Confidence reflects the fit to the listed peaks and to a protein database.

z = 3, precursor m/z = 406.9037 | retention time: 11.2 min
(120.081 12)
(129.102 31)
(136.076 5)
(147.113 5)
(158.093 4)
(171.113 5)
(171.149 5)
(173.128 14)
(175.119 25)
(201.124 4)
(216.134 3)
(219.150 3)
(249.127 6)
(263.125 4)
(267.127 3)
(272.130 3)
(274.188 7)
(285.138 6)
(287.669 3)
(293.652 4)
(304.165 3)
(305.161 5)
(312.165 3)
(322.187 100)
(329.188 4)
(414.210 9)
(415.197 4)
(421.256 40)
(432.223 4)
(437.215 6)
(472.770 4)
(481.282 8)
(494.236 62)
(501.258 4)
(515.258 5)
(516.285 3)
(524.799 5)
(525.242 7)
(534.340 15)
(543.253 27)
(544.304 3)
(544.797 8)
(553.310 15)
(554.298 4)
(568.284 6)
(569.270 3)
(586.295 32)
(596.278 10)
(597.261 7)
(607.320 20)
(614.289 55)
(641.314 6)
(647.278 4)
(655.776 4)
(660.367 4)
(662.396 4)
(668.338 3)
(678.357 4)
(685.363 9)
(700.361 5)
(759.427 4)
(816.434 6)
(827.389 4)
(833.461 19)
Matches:
#1 LGSKGNQIFVR, probability 0.99
Mods: none
Formula: C54H91N17O15
Calculated monoisotopic mass: 1217.6881 Da
Matched intensity: 27%
Cleavages seen: 9 of 10
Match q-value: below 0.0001
From protein: Myelin expression factor 2 (Myef2, Q8C854)
Position in protein: 509-519
Measured neutral mass: 1217.689 Da
Residues whose order the peaks leave open: G5-N6
Ion assignments: {"175.119": "y1", "274.188": "y2", "421.256": "y3", "534.340": "y4", "662.396": "y5", "833.461": "y7", "481.282": "y8^2", "524.799": "y9^2", "553.310": "y10^2", "171.113": "b2", "685.363": "b7", "158.093": "y1-NH3", "816.434": "y7-NH3", "472.770": "y8-NH3^2", "516.285": "y9-NH3^2", "544.304": "y10-H2O^2", "544.797": "y10-NH3^2", "668.338": "b7-NH3", "120.081": "imm. F"}
Looks chimeric with: EREQALGDFR (3+, m/z 407.54): y2 322.187, b3 415.197, y3 437.215, y4 494.236, b4 543.253, y5 607.320, b5 614.289, y6 678.357

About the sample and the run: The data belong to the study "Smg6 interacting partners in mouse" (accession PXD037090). The sample is from Mus musculus. Experimental condition: material: chromatoid body from testis; genotype: Smg6 germ-cell conditional knockout (Ngn3-Cre); extract: DDX4 immunoprecipitation (chromatoid body isolation). Protease for the digest: trypsin. Which instrument and fragmentation? LTQ Orbitrap Elite and HCD.